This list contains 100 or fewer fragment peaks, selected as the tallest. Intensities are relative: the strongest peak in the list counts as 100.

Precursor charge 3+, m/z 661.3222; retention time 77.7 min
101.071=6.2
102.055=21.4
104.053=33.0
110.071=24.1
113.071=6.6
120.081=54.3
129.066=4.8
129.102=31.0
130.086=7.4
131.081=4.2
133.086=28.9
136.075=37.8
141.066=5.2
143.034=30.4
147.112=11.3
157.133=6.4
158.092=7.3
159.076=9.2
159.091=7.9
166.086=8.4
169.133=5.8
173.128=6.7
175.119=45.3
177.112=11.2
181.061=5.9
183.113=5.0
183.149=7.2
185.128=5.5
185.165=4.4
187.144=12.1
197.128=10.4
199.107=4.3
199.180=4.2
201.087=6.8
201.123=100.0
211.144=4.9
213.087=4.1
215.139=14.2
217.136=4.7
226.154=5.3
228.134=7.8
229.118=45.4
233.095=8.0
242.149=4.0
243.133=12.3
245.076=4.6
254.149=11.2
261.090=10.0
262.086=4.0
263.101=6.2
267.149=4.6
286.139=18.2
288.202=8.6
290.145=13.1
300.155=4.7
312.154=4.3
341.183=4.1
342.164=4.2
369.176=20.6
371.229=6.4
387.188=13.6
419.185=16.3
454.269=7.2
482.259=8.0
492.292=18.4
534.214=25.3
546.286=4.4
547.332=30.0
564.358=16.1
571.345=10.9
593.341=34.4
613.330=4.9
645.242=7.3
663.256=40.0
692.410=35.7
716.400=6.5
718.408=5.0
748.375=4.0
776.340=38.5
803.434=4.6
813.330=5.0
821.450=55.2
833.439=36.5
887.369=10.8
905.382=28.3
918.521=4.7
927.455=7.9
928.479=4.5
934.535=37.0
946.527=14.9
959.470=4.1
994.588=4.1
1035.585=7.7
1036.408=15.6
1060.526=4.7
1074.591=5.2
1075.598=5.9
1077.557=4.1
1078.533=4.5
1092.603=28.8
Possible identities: {"KIETVFDIMELEDEDR": "confident, 99%"}
Modified residues: none
Chemical formula: C85H136N20O32S
Monoisotopic mass: 1980.9350 Da
Matched intensity: 31%
Cleavages seen: 12 of 15
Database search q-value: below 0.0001
Species: Drosophila melanogaster
Neutral mass: 1980.945 Da
Residues whose order the peaks leave open: K1-E3, T4-V5
Identified fragments: 102.055 = imm E, 104.053 = imm M, 120.081 = imm F, 158.092 = y1-NH3, 175.119 = y1, 177.112 = b3-H2O²⁺, 290.145 = y2, 371.229 = b3, 419.185 = y3, 454.269 = b4-H2O, 534.214 = y4, 571.345 = b5, 645.242 = y5-H2O, 663.256 = y5, 718.408 = b6, 776.340 = y6, 833.439 = b7, 887.369 = y7-H2O, 905.382 = y7, 918.521 = a8, 946.527 = b8, 1060.526 = b9-NH3, 1077.557 = b9

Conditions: Organism of origin: Drosophila melanogaster. The enzyme used for digestion was trypsin. Which instrument and fragmentation? Q Exactive and HCD.